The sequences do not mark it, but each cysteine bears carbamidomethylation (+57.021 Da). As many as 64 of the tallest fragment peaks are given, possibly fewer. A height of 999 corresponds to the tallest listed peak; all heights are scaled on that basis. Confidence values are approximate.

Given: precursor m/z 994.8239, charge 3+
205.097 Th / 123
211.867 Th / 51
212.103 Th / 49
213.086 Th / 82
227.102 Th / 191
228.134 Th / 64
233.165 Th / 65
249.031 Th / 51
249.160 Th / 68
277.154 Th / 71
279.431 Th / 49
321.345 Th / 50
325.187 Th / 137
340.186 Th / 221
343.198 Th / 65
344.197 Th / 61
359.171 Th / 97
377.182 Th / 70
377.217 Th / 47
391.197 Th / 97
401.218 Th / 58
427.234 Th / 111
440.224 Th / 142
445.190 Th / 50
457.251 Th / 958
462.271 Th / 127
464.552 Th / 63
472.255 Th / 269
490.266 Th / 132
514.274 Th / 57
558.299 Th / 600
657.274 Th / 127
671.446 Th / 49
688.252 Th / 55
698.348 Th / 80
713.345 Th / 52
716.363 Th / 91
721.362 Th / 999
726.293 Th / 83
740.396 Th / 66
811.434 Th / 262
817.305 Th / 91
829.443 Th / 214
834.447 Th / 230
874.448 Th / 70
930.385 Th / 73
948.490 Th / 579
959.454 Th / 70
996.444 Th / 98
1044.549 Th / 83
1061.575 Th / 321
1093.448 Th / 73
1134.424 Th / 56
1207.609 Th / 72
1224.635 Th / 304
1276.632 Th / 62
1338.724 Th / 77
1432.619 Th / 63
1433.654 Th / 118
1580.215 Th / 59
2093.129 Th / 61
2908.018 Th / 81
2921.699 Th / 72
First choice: FGATLPEIPDISEDCLYLNIYTPANR
Conf.: 90%
Modifications: only the fixed ones
Formula: C134H204N32O43S
Calculated mass: 2981.4481 Da
Share of listed intensity explained: 75%
Bonds covered: 12 of 25
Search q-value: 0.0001
Measured neutral mass: 2981.450 Da
What each peak is: 205.097 b2 | 213.086 internal PD | 227.102 internal PE | 228.134 internal LN | 249.160 internal LY-CO | 277.154 internal LY | 340.186 internal LPE | 343.198 internal GATL | 359.171 b4-H2O | 377.182 b4 | 391.197 internal YLN | 440.224 y4-NH3 | 445.190 internal DISE | 457.251 y4 | 462.271 a5 | 472.255 b5-H2O | 490.266 b5 | 558.299 y5 | 657.274 internal PDISED | 698.348 b7-H2O | 716.363 b7 | 721.362 y6 | 811.434 b8-H2O | 829.443 b8 | 834.447 y7 | 948.490 y8 | 1044.549 y9-NH3 | 1061.575 y9 | 1207.609 y10-NH3 | 1224.635 y10

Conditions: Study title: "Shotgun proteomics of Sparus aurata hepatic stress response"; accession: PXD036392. Sample: Sparus aurata. Sample conditions: material: liver; trial: net handling; time: 45 days. The proteins had been digested by trypsin. Run on Q Exactive.